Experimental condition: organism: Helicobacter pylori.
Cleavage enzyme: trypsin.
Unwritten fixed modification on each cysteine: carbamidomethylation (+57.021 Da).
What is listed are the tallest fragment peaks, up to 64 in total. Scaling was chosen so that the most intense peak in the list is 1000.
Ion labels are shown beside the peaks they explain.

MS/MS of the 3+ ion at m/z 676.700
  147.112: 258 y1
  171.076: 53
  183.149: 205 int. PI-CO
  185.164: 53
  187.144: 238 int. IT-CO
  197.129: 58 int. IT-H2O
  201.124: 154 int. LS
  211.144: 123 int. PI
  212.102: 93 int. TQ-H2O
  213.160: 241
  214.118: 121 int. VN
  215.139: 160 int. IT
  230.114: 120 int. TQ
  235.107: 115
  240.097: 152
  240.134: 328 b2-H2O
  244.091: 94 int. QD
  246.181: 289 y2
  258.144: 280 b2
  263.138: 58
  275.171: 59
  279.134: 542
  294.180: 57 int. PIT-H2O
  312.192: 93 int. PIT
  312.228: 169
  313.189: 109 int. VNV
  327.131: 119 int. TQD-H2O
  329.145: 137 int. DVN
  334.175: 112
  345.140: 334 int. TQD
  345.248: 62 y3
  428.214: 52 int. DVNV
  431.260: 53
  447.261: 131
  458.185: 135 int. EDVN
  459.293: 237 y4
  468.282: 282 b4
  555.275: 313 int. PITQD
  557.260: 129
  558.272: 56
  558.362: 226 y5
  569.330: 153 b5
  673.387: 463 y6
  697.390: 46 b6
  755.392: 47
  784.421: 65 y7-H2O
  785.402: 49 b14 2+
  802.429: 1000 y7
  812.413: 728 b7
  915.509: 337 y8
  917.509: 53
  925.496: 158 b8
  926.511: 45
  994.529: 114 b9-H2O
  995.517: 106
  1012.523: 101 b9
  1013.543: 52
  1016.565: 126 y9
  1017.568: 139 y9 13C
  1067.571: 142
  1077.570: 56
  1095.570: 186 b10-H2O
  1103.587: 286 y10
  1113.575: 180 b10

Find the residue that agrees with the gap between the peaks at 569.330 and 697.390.
Spacing 128.060 -> glutamine (Q), residue mass 128.059.

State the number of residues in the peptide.
18 residues.

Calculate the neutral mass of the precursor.
Subtract 1.00728 from the m/z and multiply the result by 3: 2027.078 Da.

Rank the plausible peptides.
KEPITQDLSTLEDVNVVK
Match confidence: almost certain
Alternative assignments: -

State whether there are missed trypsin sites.
1 altogether: after K1.